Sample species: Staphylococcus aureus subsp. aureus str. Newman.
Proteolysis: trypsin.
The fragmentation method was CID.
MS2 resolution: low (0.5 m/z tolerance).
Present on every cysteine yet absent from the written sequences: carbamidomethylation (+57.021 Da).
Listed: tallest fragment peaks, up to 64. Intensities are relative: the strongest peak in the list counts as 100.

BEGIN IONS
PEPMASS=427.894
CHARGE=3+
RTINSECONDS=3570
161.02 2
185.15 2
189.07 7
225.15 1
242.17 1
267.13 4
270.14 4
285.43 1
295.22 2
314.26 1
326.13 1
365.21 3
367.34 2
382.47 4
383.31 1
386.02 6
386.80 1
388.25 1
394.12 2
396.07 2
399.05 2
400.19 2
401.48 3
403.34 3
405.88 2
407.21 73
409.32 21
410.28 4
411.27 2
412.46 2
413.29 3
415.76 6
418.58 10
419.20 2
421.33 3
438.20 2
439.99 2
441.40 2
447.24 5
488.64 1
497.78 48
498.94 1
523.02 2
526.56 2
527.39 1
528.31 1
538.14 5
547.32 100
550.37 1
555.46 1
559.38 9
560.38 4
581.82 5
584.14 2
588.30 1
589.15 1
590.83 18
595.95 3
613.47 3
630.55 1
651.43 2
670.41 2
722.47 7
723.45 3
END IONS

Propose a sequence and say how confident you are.
1) TSVTELTHLDR(+10) (99%)

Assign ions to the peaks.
{"413.29": "y3", "447.24": "y7²⁺", "497.78": "y8²⁺", "547.32": "y9²⁺", "590.83": "y10²⁺", "189.07": "b2", "270.14": "b3-H2O", "161.02": "a2"}